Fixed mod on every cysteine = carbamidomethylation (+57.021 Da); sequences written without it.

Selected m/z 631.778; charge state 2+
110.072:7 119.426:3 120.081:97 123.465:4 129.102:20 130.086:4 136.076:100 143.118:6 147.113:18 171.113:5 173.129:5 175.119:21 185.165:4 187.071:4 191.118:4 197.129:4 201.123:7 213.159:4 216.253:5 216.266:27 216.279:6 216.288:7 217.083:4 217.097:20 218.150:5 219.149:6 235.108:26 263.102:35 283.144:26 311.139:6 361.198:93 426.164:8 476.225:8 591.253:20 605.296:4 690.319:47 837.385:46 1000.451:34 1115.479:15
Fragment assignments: imm(F) at 120.08; imm(Y) at 136.08; y1 at 175.12; a2 at 235.11; b2 at 263.10; YF-28 internal at 283.14; YF internal at 311.14; y2 at 361.20; b3 at 426.16; y3 at 476.23; y4 at 591.25; y5 at 690.32; y6 at 837.39; y7 at 1000.45; y8 at 1115.48
Call: FDYFVDDWR [very high, 99%]
PTMs: none
Matched intensity: 76%
Bonds covered: 8 of 8
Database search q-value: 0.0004
Measured neutral mass: 1261.541 Da

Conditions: Sample conditions: organism: microbial mat metagenome (Epsilon- and Gammaproteobacteria); material: filamentous microbial biofilm; setting: shallow-water marine gas vent, about 3 m depth; extract: total protein, Laemmli buffer and urea, in-gel trypsin digest; method: label-free nanoLC-MS/MS, C18, Q Exactive HF, data-dependent acquisition. Enzyme used for proteolysis: trypsin.